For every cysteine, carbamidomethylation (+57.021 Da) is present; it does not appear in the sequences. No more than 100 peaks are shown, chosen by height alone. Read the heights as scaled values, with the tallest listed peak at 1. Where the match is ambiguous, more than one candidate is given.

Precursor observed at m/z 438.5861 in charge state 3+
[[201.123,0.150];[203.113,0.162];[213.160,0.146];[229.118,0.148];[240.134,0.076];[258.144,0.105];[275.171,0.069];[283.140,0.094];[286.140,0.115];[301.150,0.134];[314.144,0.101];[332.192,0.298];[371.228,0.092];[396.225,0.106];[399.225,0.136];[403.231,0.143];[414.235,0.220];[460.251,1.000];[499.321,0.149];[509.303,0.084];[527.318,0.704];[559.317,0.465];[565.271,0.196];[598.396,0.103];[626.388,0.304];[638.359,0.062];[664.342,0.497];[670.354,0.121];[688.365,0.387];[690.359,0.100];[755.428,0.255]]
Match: KGDLLVEVGAGQK
Reliability: 0.99
Modifications: none | Precursor mass error: +1.1 ppm | Precursor neutral mass: 1312.736 Da | Order not fixed by the main ion series: K1-D3, Q12-K13
Assigned peaks: 201.12 = internal-DL-CO | 213.16 = internal-LV | 229.12 = internal-DL | 258.14 = y2-NH3+ | 275.17 = y2+ | 283.14 = b3-H2O+ | 286.14 = internal-GDL | 301.15 = b3+ | 314.14 = internal-GAGQ | 332.19 = y3+ | 396.23 = b4-H2O+ | 399.23 = internal-GDLL | 403.23 = y4+ | 414.24 = b4+ | 460.25 = y5+ | 499.32 = a5+ | 509.30 = b5-H2O+ | 527.32 = b5+ | 559.32 = y6+ | 598.40 = a6+ | 626.39 = b6+ | 670.35 = y7-H2O+ | 688.37 = y7+ | 755.43 = b7+

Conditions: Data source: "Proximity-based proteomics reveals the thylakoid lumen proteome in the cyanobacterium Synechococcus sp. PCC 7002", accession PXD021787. The study's record names Synechococcus sp. and Picosynechococcus sp. PCC 7002. Recorded for this sample: strain: PCC 7002; material: cells; medium: A+ medium, 37 °C, continuous light; treatment: biotin-phenol 2.5 mM 30 min then H2O2 10 mM 1 min (APEX2 labelling); extract: streptavidin enrichment of biotinylated proteins, on-bead trypsin digest. The sample was digested using trypsin. Spectra from Q Exactive HF-X. Where isotope peaks gave a fragment's charge, it was converted to its singly charged m/z.